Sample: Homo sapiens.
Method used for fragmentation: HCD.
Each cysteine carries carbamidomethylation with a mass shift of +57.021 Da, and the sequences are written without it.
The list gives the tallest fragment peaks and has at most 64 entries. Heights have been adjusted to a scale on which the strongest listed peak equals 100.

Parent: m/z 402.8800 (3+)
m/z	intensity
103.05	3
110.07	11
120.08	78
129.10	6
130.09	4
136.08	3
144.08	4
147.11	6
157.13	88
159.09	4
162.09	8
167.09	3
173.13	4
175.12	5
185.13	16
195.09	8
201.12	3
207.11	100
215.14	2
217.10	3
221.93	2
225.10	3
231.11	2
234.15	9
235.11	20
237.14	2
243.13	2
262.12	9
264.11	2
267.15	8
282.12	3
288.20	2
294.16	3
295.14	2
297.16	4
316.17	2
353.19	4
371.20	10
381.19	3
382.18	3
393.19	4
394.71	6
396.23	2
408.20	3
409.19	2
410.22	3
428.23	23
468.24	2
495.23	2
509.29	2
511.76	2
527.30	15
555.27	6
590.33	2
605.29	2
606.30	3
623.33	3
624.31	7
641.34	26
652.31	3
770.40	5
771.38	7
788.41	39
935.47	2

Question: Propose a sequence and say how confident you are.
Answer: AISFFNVGHSK
Reliability: 99%

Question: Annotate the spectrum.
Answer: y1 (147.11), y2 (234.15), y3 (371.20), y4 (428.23), y5 (527.30), y6 (641.34), y7 (788.41), y7²⁺ (394.71), y8 (935.47), y8²⁺ (468.24), y9²⁺ (511.76), b2 (185.13), y1-H2O (129.10), y1-NH3 (130.09), y3-H2O (353.19), y4-H2O (410.22), y5-H2O (509.29), y6-H2O (623.33), y6-NH3 (624.31), y7-H2O (770.40), y7-NH3 (771.38), a2 (157.13), int. GH-CO (167.09), int. IS-CO (173.13), int. GH (195.09), int. IS (201.12), int. SF-CO (207.11), int. SF-H2O (217.10), int. HS (225.10), int. SF (235.11), int. FN (262.12), int. GHS-H2O (264.11), int. FF-CO (267.15), int. GHS (282.12), int. VGH (294.16), int. FF (295.14), int. VGHS (381.19), int. SFF (382.18), int. NVGH (408.20), int. FFN (409.19), immonium H (110.07), immonium F (120.08)

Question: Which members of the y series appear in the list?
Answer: y1, y2, y3, y4, y5, y6, y7, y8 and y9.

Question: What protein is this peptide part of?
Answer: Oxysterol-binding protein-related protein 11 (OSBPL11, Q9BXB4), residues 192 to 202.